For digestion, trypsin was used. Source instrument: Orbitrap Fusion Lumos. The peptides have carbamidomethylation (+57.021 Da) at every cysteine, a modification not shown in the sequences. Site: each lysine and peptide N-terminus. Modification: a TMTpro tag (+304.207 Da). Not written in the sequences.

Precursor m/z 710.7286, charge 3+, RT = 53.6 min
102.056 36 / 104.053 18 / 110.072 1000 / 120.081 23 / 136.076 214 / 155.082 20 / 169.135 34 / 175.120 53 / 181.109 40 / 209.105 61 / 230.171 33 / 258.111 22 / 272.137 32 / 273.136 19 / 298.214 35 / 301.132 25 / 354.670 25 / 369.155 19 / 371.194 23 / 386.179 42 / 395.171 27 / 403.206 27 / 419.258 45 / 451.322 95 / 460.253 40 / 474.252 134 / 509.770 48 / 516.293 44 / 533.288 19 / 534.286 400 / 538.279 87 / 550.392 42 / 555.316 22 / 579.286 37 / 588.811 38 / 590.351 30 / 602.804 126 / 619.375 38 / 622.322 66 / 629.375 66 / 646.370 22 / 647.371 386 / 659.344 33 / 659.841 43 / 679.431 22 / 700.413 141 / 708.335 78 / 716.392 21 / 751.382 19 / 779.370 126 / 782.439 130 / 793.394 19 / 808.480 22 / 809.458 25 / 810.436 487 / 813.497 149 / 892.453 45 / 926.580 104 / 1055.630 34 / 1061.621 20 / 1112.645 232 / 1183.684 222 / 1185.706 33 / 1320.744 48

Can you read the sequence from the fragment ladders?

The precursor m/z of 710.7286 at charge 3+ translates to a neutral mass of 2129.164 Da.

y series, reading in from the C-terminus, initial value water plus a proton (19.018):
y1 175.120: +156.102 = R
y3 403.206: +228.086 = a gap that could be M + P, or N + N
y4 516.293: +113.087 = L/I
y5 629.375: +113.082 = L/I
y6 700.413: +71.038 = A
y7 813.497: +113.084 = L/I
y8 926.580: +113.083 = L/I
y9 1055.630: +129.050 = E
y10 1112.645: +57.015 = G
y11 1183.684: +71.039 = A
y12 1320.744: +137.060 = H
Gap from the last y ion to MH+: 809.43 = an unresolved gap

The b series goes from the N-terminus, and its starting value is a proton (1.007):
b1 419.258: +418.251 = N with the terminal +304.21
b2 534.286: +115.028 = D
b3 647.371: +113.085 = L/I
b4 810.436: +163.065 = Y

The steps fix NDLYHAGELLALL<228.086>R, where a mass stands for residues that they leave open. L stands for leucine or isoleucine, which have the same mass.

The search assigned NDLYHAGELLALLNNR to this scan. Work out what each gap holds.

NN weighs 228.086, for the gap of 228.086.
The whole peptide comes to 2129.155 Da, against 2129.164 measured.

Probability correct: 99%
Assignments: imm. E at 102.056, imm. H at 110.072, imm. Y at 136.076, y1 at 175.120, int(HA-CO) at 181.109, int(HA) at 209.105, int(AGE) at 258.111, y2-NH3 at 272.137, int(YH-CO) at 273.136, int(LLA) at 298.214, int(YH) at 301.132, int(AGEL) at 371.194, y3-NH3 at 386.179, int(HAGE) at 395.171, y3 at 403.206, b1 at 419.258, b5++ at 474.252, b6++ at 509.770, y4 at 516.293, b2 at 534.286, b7++ at 538.279, b8++ at 602.804, a3 at 619.375, y5 at 629.375, b3 at 647.371, b9++ at 659.344, b9++ isotope at 659.841, y6 at 700.413, a4 at 782.439, b4 at 810.436, y7 at 813.497, y8 at 926.580, y9 at 1055.630, y10 at 1112.645, y11 at 1183.684, y12 at 1320.744